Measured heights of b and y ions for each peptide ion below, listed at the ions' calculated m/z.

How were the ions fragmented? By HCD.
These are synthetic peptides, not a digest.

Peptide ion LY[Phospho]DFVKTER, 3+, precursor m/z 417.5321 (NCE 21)
569.25  100.0 (y8++)
405.21  35.0 (y3)
447.74  21.0 (y7++)
533.30  21.0 (y4)
390.22  19.0 (y6++)
472.15  17.0 (b3)
619.22  16.0 (b4)
267.16  8.0 (y4++)
357.12  6.0 (b2)
175.12  4.0 (y1)
304.16  3.0 (y2)
718.28  3.0 (b5)
316.69  2.0 (y5++)
632.37  2.0 (y5)
203.11  1.0 (y3++)

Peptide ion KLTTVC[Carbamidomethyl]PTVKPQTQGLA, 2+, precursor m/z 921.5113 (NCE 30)
714.38  100.0 (y7)
1139.64  81.0 (y11)
543.35  58.0 (b5)
703.38  52.0 (b6)
842.47  48.0 (y8)
1299.67  45.0 (y12)
1000.55  43.0 (b9)
876.99  31.0 (b16++)
1128.64  31.0 (b10)
343.23  25.0 (b3)
242.19  19.0 (b2)
791.93  14.0 (b14++)
444.28  13.0 (b4)
820.45  13.0 (b15++)
489.27  11.0 (y5)
901.48  10.0 (b8)
941.54  10.0 (y9)
1398.74  8.0 (y13)
1042.59  7.0 (y10)
388.22  6.0 (y4)
1353.76  6.0 (b12)
650.34  5.0 (y12++)
203.14  4.0 (y2)
800.43  4.0 (b7)
260.16  3.0 (y3)
727.91  3.0 (b13++)
1499.79  3.0 (y14)
613.35  2.0 (b11++)
617.33  2.0 (y6)
677.38  2.0 (b12++)

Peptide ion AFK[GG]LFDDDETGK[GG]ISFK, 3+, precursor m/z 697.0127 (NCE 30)
793.46  100.0 (y6)
461.25  92.0 (b3)
381.21  77.0 (y3)
894.50  73.0 (y7)
494.30  54.0 (y4)
147.11  34.0 (y1)
574.33  34.0 (b4)
294.18  28.0 (y2)
219.11  25.0 (b2)
447.76  25.0 (y7++)
736.44  23.0 (y5)
758.35  21.0 (y12++)
935.96  18.0 (y14++)
814.89  15.0 (y13++)
1023.55  15.0 (y8)
1066.48  14.0 (b8)
721.40  13.0 (b5)
684.82  12.0 (y11++)
1368.63  11.0 (y11)
1138.57  9.0 (y9)
397.23  8.0 (y6++)
1253.60  8.0 (y10)
627.30  7.0 (y10++)
368.72  6.0 (y5++)
951.46  6.0 (b7)
1195.53  6.0 (b9)
1515.70  5.0 (y12)
569.79  4.0 (y9++)
836.43  4.0 (b6)
533.75  2.0 (b8++)
1628.78  2.0 (y13)

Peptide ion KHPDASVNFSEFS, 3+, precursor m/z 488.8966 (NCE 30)
106.05  100.0 (y1)
253.12  43.0 (y2)
425.21  24.0 (b8++)
606.79  22.0 (b11++)
498.75  20.0 (b9++)
849.42  19.0 (b8)
266.16  16.0 (b2)
542.26  15.0 (b10++)
636.31  12.0 (b6)
735.38  10.0 (b7)
1212.56  9.0 (b11)
996.49  8.0 (b9)
549.28  7.0 (b5)
318.66  4.0 (b6++)
275.14  2.0 (b5++)
368.19  2.0 (b7++)
680.32  2.0 (b12++)

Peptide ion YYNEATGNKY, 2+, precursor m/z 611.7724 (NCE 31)
896.41  100.0 (y8)
182.08  59.0 (y1)
653.33  45.0 (y6)
327.13  41.0 (b2)
582.29  39.0 (y5)
481.24  29.0 (y4)
1059.47  29.0 (y9)
782.37  27.0 (y7)
310.18  26.0 (y2)
424.22  23.0 (y3)
441.18  17.0 (b3)
570.22  8.0 (b4)

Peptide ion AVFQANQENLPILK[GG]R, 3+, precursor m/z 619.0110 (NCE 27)
740.48  100.0 (y5)
370.74  39.0 (y5++)
842.96  14.0 (y13++)
530.34  13.0 (y3)
171.11  10.0 (b2)
1002.46  9.0 (b9)
643.42  8.0 (y4)
967.60  8.0 (y7)
705.40  7.0 (y11++)
853.56  6.0 (y6)
417.26  5.0 (y2)
1115.55  5.0 (b10)
517.28  4.0 (b5)
888.42  4.0 (b8)
1096.65  4.0 (y8)
175.12  3.0 (y1)
318.18  3.0 (b3)
446.24  3.0 (b4)
631.32  3.0 (b6)
669.88  3.0 (y10++)
759.38  3.0 (b7)
769.43  3.0 (y12++)
427.28  2.0 (y6++)
612.86  2.0 (y9++)
1409.79  2.0 (y11)

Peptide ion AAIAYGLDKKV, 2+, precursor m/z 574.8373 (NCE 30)
893.51  100.0 (y8)
256.17  88.0 (b3)
822.47  85.0 (y7)
659.41  54.0 (y6)
327.20  50.0 (b4)
503.80  49.0 (y9++)
374.28  36.0 (y3)
447.26  29.0 (y8++)
143.08  21.0 (b2)
246.18  20.0 (y2)
539.32  19.0 (y10++)
1006.59  18.0 (y9)
411.74  15.0 (y7++)
489.30  10.0 (y4)
118.09  9.0 (y1)
547.29  7.0 (b6)
602.39  7.0 (y5)
490.27  5.0 (b5)
1031.59  5.0 (b10)

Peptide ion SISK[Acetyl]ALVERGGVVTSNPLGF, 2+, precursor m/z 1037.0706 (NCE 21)
433.24  100.0 (y4)
1640.90  70.0 (b16)
1338.77  66.0 (b13)
954.53  46.0 (b19++)
926.02  45.0 (b18++)
735.37  44.0 (y7)
1239.71  43.0 (b12)
869.48  33.0 (b17++)
820.95  30.0 (b16++)
1439.82  26.0 (b14)
834.44  21.0 (y8)
634.32  19.0 (y6)
1526.85  18.0 (b15)
1026.59  16.0 (b9)
1332.69  16.0 (y13)
547.29  14.0 (y5)
937.01  9.0 (y18++)
1047.55  6.0 (y11)
720.41  5.0 (b14++)
933.50  5.0 (y9)
1431.76  5.0 (y14)
669.89  4.0 (b13++)
1140.64  4.0 (b11)
1544.84  4.0 (y15)

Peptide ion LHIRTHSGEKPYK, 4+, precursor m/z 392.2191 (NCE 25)
484.93  100.0 (y12+++)
439.24  80.6 (y11+++)
407.23  38.9 (y3)
251.15  36.1 (b2)
516.27  30.6 (b9++)
204.12  22.2 (y3++)
147.11  11.1 (y1)
310.18  11.1 (y2)
580.32  11.1 (b10++)
404.71  8.3 (y7++)
379.72  5.6 (b6++)
387.22  5.6 (b10+++)
401.55  5.6 (y10+++)
451.75  5.6 (b8++)
473.92  5.6 (b12+++)
473.24  2.8 (y8++)
658.36  2.8 (y11++)
721.39  2.8 (y6)
808.42  2.8 (y7)

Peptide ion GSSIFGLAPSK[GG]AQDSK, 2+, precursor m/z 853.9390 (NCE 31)
974.49  100.0 (y8)
1045.53  47.0 (y9)
1215.63  32.0 (y11)
1362.70  18.0 (y12)
548.27  10.0 (y5)
487.75  8.0 (y8++)
1158.61  8.0 (y10)
234.14  6.0 (y2)
345.18  6.0 (b4)
877.44  6.0 (y7)
681.85  5.0 (y12++)
790.41  5.0 (y6)
477.23  4.0 (y4)
523.27  4.0 (y9++)
232.09  3.0 (b3)
349.17  3.0 (y3)
549.27  3.0 (b6)
608.32  3.0 (y11++)
1159.61  3.0 (b11)
662.35  2.0 (b7)
733.39  2.0 (b8)
147.11  1.0 (y1)
492.25  1.0 (b5)
917.47  1.0 (b10)

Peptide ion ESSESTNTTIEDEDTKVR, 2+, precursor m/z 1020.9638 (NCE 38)
991.47  100.0 (y8)
503.33  84.0 (y4)
1205.60  68.0 (y10)
1104.55  62.0 (y9)
747.40  61.0 (y6)
862.43  46.0 (y7)
217.08  44.0 (b2)
1306.65  42.0 (y11)
175.12  32.0 (y1)
1420.69  27.0 (y12)
304.11  22.0 (b3)
618.36  22.0 (y5)
274.19  9.0 (y2)
433.16  9.0 (b4)
1521.74  9.0 (y13)
402.28  8.0 (y3)
956.44  7.0 (y17++)